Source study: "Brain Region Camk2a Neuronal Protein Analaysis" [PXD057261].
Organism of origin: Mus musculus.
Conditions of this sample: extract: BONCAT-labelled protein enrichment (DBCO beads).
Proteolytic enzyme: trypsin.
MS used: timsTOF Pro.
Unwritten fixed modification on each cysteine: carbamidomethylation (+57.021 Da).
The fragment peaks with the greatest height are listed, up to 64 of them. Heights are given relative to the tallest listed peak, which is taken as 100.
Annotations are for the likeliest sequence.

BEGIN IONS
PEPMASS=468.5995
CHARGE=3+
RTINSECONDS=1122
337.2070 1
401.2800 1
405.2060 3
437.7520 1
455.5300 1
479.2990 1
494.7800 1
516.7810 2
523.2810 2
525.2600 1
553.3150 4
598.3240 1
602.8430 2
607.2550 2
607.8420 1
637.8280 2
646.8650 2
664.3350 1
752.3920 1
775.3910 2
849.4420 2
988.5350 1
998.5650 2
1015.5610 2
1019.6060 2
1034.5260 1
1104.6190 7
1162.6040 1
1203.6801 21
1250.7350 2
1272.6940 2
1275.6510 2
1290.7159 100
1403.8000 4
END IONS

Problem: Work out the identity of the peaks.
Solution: y3 405.2060 | y6 752.3920 | y7 849.4420 | y9 1104.6190 | y10 1203.6801 | y11-H2O 1272.6940 | y11 1290.7159 | parent 1403.8000

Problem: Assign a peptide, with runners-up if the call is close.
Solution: ISVVRPFSIETR
Confidence: high, 90%

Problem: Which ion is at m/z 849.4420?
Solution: The peak at m/z 849.4420 is the ion y7, which here means the last 7 residues (PFSIETR), charge 1+.

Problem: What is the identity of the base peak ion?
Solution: m/z 1290.7159 represents y11, namely the last 11 residues (SVVRPFSIETR), charge 1+.